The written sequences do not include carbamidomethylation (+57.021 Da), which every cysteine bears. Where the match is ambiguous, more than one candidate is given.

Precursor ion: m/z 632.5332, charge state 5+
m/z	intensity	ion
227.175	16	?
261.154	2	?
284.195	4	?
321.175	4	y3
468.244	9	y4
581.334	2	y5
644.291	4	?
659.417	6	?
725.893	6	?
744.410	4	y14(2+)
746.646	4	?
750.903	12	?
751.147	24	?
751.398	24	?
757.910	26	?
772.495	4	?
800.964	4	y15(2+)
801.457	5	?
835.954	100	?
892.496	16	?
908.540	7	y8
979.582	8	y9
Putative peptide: SATGVKDEDYIEHLLVANSHATLLLFSSK
ID confidence: 0.90
Could also be: none in contention
Modifications: none
Calculated monoisotopic mass: 3157.6295 Da
Error: +0.0 ppm
Share of listed intensity explained: 13%
Bond coverage: 7 of 28
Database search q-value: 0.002
Protein match: DNA gyrase subunit A (gyrA, Q88M08)
Protein positions: 569-597
Order not shown by the fragments: S1-L14, V16-H20, T22-L24, S27-K29

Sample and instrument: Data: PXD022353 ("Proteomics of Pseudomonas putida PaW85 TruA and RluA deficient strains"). Species of origin: Pseudomonas putida KT2440. Recorded for this sample: strain: PaW85 (KT2440 isogenic); material: whole cells; genotype: truA deletion; medium: M9 glucose + casamino acids; time: mid-log phase. Digestion enzyme: trypsin. The instrument was LTQ Orbitrap XL.